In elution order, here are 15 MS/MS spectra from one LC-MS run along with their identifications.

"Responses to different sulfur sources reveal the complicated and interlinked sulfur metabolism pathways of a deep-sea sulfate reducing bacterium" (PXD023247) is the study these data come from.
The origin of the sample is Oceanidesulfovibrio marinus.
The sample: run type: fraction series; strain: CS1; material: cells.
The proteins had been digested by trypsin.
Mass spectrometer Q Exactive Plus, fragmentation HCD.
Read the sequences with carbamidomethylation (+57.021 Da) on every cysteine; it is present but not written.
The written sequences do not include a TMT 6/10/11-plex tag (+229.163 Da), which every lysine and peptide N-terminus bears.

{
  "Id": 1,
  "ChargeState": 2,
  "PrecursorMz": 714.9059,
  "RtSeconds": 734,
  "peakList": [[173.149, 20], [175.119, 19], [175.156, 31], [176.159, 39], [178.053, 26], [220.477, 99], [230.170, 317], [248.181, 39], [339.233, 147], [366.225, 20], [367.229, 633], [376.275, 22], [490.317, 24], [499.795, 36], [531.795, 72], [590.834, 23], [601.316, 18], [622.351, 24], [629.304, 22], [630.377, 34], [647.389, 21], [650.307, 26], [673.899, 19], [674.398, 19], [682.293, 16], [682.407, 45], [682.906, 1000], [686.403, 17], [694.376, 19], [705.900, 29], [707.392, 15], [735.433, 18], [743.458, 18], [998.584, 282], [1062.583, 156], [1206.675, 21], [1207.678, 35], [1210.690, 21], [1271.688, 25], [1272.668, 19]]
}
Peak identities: 376.275: y1, 490.317: y2, 694.376: y4, 1062.583: y8, 531.795: y8++, 367.229: b1, 622.351: b4, 735.433: b5, 630.377: y4-CH4SO, 743.458: y5-CH4SO, 998.584: y8-CH4SO, 499.795: y8-CH4SO++, 339.233: a1, 682.906: p-CH4SO++, 705.900: p-H2O++, 230.170: whole tag
Call: HPGTLGM(ox)NK [99%]

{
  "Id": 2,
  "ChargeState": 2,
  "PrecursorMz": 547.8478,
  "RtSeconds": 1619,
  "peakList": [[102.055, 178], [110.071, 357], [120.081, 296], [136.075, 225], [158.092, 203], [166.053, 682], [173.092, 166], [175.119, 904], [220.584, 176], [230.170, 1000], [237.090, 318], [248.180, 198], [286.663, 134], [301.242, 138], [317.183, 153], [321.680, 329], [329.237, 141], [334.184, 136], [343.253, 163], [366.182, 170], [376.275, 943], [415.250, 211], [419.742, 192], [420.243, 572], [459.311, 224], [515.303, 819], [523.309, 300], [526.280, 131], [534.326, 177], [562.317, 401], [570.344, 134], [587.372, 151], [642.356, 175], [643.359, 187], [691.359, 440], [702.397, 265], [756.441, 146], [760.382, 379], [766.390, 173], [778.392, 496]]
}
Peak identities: 175.119: y1, 329.237: b1, 158.092: y1-NH3, 301.242: a1, 102.055: immonium E, 110.071: immonium H, 230.170: whole tag
Call: VHLVLER [90%]
Likely co-fragmented peptide: AGGFESVDQM(ox)K (3+, m/z 548.29): 376.275: y1, 415.250: b3, 523.309: y2, 562.317: b4, 691.359: b5, 778.392: b6

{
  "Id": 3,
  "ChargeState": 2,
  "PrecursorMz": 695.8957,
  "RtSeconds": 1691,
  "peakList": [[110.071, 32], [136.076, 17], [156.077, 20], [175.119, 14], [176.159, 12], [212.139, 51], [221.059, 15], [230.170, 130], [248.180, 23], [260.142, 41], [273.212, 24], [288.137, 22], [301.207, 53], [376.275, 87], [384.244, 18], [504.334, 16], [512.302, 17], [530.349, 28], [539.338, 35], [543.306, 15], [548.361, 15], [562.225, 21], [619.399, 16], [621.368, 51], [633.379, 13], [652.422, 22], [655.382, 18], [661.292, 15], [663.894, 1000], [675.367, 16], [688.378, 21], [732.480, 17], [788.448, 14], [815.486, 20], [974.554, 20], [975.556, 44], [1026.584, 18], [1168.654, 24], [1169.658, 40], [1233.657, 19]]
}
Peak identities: 376.275: y1, 539.338: y2, 652.422: y3, 815.486: y4, 301.207: b1, 1026.584: y6-CH4SO, 384.244: b2-CH4SO, 512.302: b3-CH4SO, 675.367: b4-CH4SO, 788.448: b5-CH4SO, 273.212: a1, 663.894: p-CH4SO++, 136.076: immonium Y, 230.170: whole tag
Call: AM(ox)QYLYK [90%]

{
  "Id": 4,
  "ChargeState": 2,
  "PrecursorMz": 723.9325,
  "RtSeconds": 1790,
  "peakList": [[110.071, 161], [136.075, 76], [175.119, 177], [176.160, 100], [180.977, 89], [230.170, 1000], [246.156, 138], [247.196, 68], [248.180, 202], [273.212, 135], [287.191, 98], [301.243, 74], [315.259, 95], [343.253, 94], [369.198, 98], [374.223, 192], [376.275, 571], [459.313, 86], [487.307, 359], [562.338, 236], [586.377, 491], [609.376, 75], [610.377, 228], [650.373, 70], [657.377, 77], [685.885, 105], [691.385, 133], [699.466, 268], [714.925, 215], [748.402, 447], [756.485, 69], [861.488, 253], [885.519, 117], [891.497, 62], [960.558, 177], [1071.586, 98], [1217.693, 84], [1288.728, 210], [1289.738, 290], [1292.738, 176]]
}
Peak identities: 376.275: y1, 562.338: y3, 691.385: y4, 748.402: y5, 861.488: y6, 960.558: y7, 287.191: b1, 374.223: b2, 487.307: b3, 586.377: b4, 699.466: b5, 756.485: b6, 885.519: b7, 1071.586: b9, 459.313: a3, 714.925: p-H2O++, 230.170: whole tag
Call: GSIVIGEGEK [99%]

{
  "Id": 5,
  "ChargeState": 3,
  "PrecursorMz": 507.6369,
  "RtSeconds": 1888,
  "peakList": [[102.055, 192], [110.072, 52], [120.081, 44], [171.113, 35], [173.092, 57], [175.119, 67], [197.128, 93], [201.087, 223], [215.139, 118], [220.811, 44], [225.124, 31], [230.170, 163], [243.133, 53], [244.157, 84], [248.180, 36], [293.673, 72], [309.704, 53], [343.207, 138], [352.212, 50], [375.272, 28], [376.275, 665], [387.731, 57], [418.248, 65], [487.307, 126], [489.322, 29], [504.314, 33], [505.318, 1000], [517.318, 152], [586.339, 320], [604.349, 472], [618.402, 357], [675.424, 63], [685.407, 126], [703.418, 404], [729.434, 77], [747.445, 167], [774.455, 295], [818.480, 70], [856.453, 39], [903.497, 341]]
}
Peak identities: 376.275: y1, 505.318: y2, 618.402: y3, 309.704: y3++, 747.445: y4, 818.480: y5, 418.248: b2, 517.318: b3, 604.349: b4, 703.418: b5, 774.455: b6, 903.497: b7, 487.307: y2-H2O, 244.157: y2-H2O++, 729.434: y4-H2O, 586.339: b4-H2O, 685.407: b5-H2O, 489.322: a3, 675.424: a5, 171.113: VA internal, 173.092: AE-CO internal, 201.087: AE internal, 215.139: EI-CO internal, 225.124: EI-H2O internal, 243.133: EI internal, 102.055: immonium E, 230.170: whole tag
Call: STVSVAEIEK [99%]

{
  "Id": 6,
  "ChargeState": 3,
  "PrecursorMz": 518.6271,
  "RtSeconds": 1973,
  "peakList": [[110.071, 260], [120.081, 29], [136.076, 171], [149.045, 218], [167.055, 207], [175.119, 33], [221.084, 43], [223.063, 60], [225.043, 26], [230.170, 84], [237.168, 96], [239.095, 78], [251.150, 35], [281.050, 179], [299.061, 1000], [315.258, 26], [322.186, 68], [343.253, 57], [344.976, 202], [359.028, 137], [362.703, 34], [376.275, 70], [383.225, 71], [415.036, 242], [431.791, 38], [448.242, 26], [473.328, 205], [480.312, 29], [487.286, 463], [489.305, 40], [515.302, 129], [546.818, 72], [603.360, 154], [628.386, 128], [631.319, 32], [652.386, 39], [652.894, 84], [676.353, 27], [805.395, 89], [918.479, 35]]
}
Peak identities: 376.275: y1, 473.328: y2, 237.168: y2++, 448.242: b2, 676.353: b4, 805.395: b5, 918.479: b6, 136.076: immonium Y, 230.170: whole tag
Call: M(ox)AVEELYPK [90%]

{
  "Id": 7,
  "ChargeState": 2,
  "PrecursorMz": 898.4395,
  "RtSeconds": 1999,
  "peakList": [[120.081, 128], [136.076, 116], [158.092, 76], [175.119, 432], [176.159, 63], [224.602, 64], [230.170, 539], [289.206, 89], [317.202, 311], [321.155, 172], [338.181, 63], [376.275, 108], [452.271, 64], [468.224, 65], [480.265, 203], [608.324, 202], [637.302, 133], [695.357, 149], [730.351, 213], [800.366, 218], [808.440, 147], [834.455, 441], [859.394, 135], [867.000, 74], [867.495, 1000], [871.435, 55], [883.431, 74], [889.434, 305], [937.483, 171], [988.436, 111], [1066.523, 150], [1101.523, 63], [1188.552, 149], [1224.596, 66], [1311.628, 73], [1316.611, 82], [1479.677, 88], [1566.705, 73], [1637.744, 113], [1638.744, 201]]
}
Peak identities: 175.119: y1, 338.181: y2, 730.351: y6, 859.394: y7, 988.436: y8, 1101.523: y9, 1188.552: y10, 1316.611: y11, 1479.677: y12, 317.202: b1, 480.265: b2, 608.324: b3, 695.357: b4, 808.440: b5, 937.483: b6, 1066.523: b7, 1224.596: b9, 1311.628: b10, 158.092: y1-NH3, 321.155: y2-NH3, 468.224: y3-NH3, 289.206: a1, 452.271: a2, 889.434: p-H2O++, 120.081: immonium F, 136.076: immonium Y, 230.170: whole tag
Call: SYQSIEESASFYR [99%]

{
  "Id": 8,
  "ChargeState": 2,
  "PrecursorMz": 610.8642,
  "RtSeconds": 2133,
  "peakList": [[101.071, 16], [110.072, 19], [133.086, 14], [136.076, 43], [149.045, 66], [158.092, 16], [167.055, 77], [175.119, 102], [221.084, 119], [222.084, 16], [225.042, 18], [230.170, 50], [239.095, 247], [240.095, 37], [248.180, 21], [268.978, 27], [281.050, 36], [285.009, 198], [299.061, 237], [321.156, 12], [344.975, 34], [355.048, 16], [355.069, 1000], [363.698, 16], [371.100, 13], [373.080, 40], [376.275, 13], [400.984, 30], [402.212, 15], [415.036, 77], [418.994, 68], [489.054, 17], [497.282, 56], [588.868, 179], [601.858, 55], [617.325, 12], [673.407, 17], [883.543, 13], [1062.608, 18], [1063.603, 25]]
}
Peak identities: 175.119: y1, 673.407: b5, 883.543: b7, 158.092: y1-NH3, 321.156: y2-NH3, 601.858: p-H2O++, 136.076: immonium Y, 230.170: whole tag
Call: GVSLSPLYR [90%]

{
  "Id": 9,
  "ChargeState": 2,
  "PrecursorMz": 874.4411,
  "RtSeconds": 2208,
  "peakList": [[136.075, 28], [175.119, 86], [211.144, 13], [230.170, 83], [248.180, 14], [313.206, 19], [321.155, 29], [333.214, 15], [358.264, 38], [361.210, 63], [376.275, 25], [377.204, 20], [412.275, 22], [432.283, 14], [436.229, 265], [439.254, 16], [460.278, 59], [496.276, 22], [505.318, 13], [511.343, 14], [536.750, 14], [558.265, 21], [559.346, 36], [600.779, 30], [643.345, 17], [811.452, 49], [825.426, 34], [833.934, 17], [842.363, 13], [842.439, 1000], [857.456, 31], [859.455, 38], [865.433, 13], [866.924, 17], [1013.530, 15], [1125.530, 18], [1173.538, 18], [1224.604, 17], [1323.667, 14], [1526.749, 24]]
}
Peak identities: 175.119: y1, 558.265: y4, 361.210: b1, 460.278: b2, 559.346: b3, 859.455: b6, 321.155: y2-NH3, 825.426: y7-CH4SO, 1125.530: y10-CH4SO, 1224.604: y11-CH4SO, 1323.667: y12-CH4SO, 1013.530: b8-CH4SO, 333.214: a1, 432.283: a2, 842.439: p-CH4SO++, 865.433: p-H2O++, 136.075: immonium Y, 230.170: whole tag
Call: MVVGQDM(ox)AIGYYR [99%]

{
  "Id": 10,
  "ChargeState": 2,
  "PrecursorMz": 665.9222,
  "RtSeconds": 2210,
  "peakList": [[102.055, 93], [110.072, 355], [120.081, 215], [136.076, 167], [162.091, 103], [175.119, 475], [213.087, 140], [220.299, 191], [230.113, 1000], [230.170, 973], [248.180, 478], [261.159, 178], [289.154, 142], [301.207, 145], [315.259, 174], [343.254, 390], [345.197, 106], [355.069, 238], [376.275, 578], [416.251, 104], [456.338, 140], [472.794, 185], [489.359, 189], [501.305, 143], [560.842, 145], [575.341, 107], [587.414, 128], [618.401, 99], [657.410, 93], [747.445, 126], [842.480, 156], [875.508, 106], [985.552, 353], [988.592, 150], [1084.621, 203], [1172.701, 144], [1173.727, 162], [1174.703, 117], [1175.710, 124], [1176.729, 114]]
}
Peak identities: 376.275: y1, 489.359: y2, 618.401: y3, 747.445: y4, 875.508: y5, 988.592: y6, 343.254: b1, 456.338: b2, 842.480: b5, 315.259: a1, 657.410: p-NH3++, 102.055: immonium E, 230.170: whole tag
Call: LLQEEIK [90%]

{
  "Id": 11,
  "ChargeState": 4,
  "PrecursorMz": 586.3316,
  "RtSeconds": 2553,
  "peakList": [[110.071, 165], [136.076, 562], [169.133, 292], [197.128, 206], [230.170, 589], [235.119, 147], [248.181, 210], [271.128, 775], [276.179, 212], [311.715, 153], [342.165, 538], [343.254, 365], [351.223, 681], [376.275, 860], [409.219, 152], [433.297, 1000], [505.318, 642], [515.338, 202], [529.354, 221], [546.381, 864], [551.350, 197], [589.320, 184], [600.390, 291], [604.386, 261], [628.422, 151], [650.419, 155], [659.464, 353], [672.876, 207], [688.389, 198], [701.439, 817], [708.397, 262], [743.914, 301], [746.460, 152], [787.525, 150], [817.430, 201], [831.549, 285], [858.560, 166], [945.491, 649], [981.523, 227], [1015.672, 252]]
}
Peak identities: 376.275: y1, 505.318: y2, 604.386: y3, 746.460: y5, 529.354: b3, 600.390: b4, 110.071: immonium H, 136.076: immonium Y, 230.170: whole tag
Call: TVVAYDELEPHIAAVEK [90%]

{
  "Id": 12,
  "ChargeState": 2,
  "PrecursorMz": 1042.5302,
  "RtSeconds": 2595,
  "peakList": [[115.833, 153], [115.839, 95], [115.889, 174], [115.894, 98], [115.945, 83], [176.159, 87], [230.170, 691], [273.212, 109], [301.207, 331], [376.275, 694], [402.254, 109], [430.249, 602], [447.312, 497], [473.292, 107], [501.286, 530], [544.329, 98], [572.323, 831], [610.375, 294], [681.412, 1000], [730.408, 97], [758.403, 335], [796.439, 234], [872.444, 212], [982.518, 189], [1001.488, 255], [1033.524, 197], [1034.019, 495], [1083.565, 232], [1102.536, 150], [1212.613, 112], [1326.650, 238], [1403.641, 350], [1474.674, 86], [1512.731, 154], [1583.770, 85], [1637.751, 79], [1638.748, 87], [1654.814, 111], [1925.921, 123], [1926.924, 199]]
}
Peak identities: 376.275: y1, 447.312: y2, 610.375: y3, 681.412: y4, 796.439: y5, 982.518: y6, 1083.565: y7, 1212.613: y8, 1326.650: y9, 1512.731: y10, 1583.770: y11, 1654.814: y12, 301.207: b1, 430.249: b2, 501.286: b3, 572.323: b4, 758.403: b5, 872.444: b6, 1001.488: b7, 1102.536: b8, 1403.641: b10, 1474.674: b11, 1637.751: b12, 273.212: a1, 402.254: a2, 473.292: a3, 544.329: a4, 730.408: a5, 1033.524: p-H2O++, 1034.019: p-NH3++, 230.170: whole tag, 1638.748: b12 iso1
Call: AEAAWNETWDAYAK [99%]

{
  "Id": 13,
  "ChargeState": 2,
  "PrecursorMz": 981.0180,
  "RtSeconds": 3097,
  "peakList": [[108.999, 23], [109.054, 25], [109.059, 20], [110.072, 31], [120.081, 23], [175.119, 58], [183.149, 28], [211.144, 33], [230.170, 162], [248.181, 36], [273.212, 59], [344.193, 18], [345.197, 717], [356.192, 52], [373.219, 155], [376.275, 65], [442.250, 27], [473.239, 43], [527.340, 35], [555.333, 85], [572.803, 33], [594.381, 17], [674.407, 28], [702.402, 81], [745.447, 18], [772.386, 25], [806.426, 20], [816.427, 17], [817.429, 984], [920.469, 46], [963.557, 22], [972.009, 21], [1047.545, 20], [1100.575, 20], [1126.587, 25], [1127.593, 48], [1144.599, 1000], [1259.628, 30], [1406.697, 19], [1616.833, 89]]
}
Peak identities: 175.119: y1, 373.219: y3, 1047.545: y9, 1144.599: y10, 572.803: y10++, 1259.628: y11, 1406.697: y12, 1616.833: y14, 345.197: b1, 442.250: b2, 555.333: b3, 702.402: b4, 817.429: b5, 356.192: y3-NH3, 1126.587: y10-H2O, 527.340: a3, 674.407: a4, 972.009: p-H2O++, 183.149: PL-CO internal, 211.144: PL internal, 473.239: PLFD internal, 120.081: immonium F, 230.170: whole tag
Call: DPLFDPPISTFEPTR [99%]

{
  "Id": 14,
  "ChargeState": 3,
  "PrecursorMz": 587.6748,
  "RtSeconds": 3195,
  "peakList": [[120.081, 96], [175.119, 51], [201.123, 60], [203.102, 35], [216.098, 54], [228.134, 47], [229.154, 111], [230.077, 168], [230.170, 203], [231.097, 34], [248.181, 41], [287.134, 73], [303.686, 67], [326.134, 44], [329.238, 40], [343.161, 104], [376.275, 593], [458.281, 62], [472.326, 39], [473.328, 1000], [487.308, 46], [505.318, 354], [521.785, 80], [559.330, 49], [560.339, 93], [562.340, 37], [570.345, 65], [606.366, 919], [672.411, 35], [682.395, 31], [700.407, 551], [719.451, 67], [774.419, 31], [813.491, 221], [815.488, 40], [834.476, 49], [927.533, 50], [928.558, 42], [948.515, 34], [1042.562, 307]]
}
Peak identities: 376.275: y1, 505.318: y2, 606.366: y3, 303.686: y3++, 719.451: y4, 834.476: y5, 948.515: y6, 329.238: b1, 458.281: b2, 700.407: b4, 813.491: b5, 927.533: b6, 1042.562: b7, 487.308: y2-H2O, 682.395: b4-H2O, 559.330: a3, 672.411: a4, 203.102: TE-CO internal, 228.134: LN internal, 230.077: ND internal, 231.097: TE internal, 343.161: LND internal, 230.170: whole tag
Call: VEELLNDITEK [99%]

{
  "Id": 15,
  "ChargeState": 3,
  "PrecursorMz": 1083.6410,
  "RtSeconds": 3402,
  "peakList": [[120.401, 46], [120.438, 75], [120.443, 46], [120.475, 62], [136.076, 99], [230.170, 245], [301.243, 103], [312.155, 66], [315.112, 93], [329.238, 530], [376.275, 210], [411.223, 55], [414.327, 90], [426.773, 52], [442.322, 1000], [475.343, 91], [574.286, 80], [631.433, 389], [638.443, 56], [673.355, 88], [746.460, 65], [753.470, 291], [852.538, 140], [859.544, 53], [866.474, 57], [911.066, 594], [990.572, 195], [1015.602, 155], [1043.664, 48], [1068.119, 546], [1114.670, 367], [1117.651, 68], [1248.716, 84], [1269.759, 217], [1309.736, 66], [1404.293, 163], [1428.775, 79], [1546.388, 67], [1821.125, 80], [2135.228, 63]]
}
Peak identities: 376.275: y1, 475.343: y2, 631.433: y4, 746.460: y5, 859.544: y6, 1043.664: y8, 1269.759: y10, 1821.125: y13, 911.066: y13++, 2135.228: y16, 1068.119: y16++, 1117.651: y17++, 1248.716: y19++, 1404.293: y22++, 329.238: b1, 442.322: b2, 638.443: b4, 753.470: b5, 852.538: b6, 1015.602: b7, 1114.670: b8, 1428.775: b11, 990.572: b14++, 1309.736: b20++, 301.243: a1, 414.327: a2, 312.155: PVD internal, 315.112: PGC internal, 411.223: PVDV internal, 574.286: PVDVY internal, 673.355: PVDVYV internal, 866.474: PGCPPK internal, 136.076: immonium Y, 230.170: whole tag
Call: VIPVDVYVPGCPPKPEAIIDGVVK [99%]